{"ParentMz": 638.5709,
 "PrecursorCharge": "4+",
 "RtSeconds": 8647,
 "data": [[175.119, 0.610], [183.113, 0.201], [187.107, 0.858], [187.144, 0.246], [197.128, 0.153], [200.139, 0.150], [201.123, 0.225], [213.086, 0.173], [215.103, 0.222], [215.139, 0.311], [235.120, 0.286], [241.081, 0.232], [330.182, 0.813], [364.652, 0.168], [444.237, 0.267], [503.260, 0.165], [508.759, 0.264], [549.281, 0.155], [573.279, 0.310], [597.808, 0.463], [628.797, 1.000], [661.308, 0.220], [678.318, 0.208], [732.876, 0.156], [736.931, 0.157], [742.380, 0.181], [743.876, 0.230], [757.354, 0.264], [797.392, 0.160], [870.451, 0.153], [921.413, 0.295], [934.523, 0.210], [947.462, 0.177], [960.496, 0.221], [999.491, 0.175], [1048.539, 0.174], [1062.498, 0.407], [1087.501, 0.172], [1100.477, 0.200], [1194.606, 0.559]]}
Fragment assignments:
| m/z | ion |
|---|---|
| 960.496 | y8 |
| 549.281 | y9 2+ +H |
| 1194.606 | y10 +P |
| 597.808 | y10 2+ |
| 732.876 | y13 2+ +GNV |
| 364.652 | b6 2+ |
Peptide candidates:
1. YPDSHQLFVGNVPHDVDKNELK [60%]

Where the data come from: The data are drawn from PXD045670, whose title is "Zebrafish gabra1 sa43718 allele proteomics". Taxonomy: Danio rerio. Experimental condition: material: whole brain homogenate. Digestion of the proteins employed trypsin. Acquisition was done on Q Exactive.